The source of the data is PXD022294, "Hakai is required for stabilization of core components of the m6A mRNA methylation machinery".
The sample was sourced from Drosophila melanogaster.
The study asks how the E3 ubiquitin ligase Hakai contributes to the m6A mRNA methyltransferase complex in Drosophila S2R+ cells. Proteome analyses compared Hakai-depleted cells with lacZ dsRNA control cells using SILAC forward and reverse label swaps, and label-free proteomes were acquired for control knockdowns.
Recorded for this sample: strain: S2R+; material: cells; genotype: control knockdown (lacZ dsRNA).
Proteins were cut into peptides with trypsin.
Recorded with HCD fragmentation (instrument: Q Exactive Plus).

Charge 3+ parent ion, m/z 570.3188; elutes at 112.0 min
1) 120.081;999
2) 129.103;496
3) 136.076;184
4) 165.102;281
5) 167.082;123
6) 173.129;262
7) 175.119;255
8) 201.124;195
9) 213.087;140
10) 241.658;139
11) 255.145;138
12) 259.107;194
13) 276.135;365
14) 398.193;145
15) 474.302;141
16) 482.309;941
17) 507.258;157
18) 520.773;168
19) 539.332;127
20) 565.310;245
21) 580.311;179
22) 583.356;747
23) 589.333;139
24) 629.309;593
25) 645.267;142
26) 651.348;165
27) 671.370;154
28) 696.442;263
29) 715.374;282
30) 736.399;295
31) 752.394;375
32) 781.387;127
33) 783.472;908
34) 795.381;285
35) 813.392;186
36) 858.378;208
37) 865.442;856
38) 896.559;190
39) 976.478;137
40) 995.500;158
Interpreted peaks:
mz,ion
175.12,y1 +R
482.31,y4 +PLP
241.66,y4^2
583.36,y5 +T
696.44,y6 +I
783.47,y7 +S
896.56,y8 +I
629.31,b6
813.39,b8 +PS
507.26,b10^2 +IS
255.15,y2-17
565.31,b6-64
795.38,b8-18
398.19,b8-18^2
995.50,b10-18
173.13,SI-28 internal
201.12,SI internal
Top candidate: KPM[Oxidation]AGQPSISITPLPR (prob. 0.90)
Modifications: oxidation on M3
Formula: C75H129N21O22S
Monoisotopic mass: 1707.9342 Da
Intensity explained: 48%
Bonds covered: 7 of 15
Precursor neutral mass: 1707.935 Da